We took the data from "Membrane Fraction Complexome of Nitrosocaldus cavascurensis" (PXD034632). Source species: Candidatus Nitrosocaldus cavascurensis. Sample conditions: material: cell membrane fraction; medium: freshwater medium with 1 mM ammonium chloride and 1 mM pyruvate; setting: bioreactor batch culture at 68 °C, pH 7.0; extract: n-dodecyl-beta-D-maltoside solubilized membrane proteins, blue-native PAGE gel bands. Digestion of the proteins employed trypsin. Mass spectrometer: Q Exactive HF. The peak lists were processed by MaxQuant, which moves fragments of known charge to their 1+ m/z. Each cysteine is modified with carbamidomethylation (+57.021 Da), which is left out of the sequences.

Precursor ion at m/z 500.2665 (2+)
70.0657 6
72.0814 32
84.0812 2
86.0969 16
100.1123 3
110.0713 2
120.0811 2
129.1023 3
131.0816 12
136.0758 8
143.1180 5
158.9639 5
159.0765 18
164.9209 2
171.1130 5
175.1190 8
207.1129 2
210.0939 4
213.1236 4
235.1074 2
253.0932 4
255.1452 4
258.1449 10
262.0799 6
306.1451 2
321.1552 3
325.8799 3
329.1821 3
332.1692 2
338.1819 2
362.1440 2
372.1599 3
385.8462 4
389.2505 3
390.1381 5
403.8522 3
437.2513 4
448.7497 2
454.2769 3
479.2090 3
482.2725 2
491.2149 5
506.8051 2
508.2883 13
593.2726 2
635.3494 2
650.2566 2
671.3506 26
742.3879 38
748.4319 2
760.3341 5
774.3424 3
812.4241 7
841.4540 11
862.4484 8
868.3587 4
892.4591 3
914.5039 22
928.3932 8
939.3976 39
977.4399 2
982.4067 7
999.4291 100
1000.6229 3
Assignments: {"175.12": "y1 +R", "338.18": "y2 +Y", "437.25": "y3 +V", "508.29": "y4 +A", "671.35": "y5 +Y", "742.39": "y6 +A", "841.45": "y7 +V", "159.08": "b2 +SA", "258.14": "b3 +V", "329.18": "b4 +A", "321.16": "y2-17", "131.08": "a2", "306.15": "int. AYA", "72.08": "Imm-V", "136.08": "Imm-Y"}
First choice: SAVAYAVYR (almost certain)
Modified residues: none | Theoretical neutral mass: 998.5185 Da | Error: -0.1 ppm | Explained intensity: 36% | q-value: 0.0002 | Species: Candidatus Nitrosocaldus | Measured neutral mass: 998.518 Da